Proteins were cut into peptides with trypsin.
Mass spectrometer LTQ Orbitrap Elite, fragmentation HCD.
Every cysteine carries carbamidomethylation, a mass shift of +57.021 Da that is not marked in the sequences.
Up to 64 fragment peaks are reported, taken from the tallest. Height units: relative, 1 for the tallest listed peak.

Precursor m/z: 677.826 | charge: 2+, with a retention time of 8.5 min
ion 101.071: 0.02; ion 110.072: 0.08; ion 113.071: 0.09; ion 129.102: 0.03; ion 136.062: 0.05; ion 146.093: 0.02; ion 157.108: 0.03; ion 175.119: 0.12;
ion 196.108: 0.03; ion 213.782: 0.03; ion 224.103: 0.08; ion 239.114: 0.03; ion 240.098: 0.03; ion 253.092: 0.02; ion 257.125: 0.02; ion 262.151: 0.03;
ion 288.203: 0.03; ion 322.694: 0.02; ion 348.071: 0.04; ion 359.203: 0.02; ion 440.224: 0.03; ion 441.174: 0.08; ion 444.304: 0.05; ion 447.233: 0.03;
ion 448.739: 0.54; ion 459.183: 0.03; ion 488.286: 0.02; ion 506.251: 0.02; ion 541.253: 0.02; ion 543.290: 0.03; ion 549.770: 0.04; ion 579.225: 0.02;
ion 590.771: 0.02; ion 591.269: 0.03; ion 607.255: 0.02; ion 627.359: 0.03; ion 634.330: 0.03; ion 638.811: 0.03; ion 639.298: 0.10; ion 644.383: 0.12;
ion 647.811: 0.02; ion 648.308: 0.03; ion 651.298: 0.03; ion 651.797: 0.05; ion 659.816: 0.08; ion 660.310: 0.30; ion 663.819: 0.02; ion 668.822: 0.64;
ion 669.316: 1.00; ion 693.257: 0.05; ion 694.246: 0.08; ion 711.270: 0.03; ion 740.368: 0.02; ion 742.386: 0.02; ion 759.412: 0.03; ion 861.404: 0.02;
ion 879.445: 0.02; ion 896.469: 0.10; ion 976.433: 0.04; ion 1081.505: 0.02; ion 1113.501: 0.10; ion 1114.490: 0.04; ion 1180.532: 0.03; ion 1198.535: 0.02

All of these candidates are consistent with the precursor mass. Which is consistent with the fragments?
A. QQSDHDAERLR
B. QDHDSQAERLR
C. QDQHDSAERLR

QQSDHDAERLR, labeled A.

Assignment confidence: 0.99
Annotated peaks: 669.316 (precursor-NH3^2) | 668.822 (precursor-H2O^2) | 448.739 (y7^2) | 644.383 (y5) | 175.119 (y1) | 896.469 (y7) | 441.174 (b4-H2O) | 110.072 (immonium H) | 694.246 (b6-NH3) | 693.257 (b6-H2O) | 444.304 (y3) | 549.770 (y9^2) | 288.203 (y2) | 1180.532 (b10) | 627.359 (y5-NH3) | 459.183 (b4) | 239.114 (b2-H2O) | 759.412 (y6) | 711.270 (b6) | 240.098 (b2-NH3) | 591.269 (b10^2+i) | 157.108 (y1-H2O) | 440.224 (y7-NH3^2) | 101.071 (a1) | 1081.505 (y9-NH3) | 742.386 (y6-NH3) | 257.125 (b2) | 590.771 (b10^2) | 253.092 (int(DH)) | 541.253 (y9-NH3^2) | 322.694 (y5^2) | 879.445 (y7-NH3) | 506.251 (y8^2)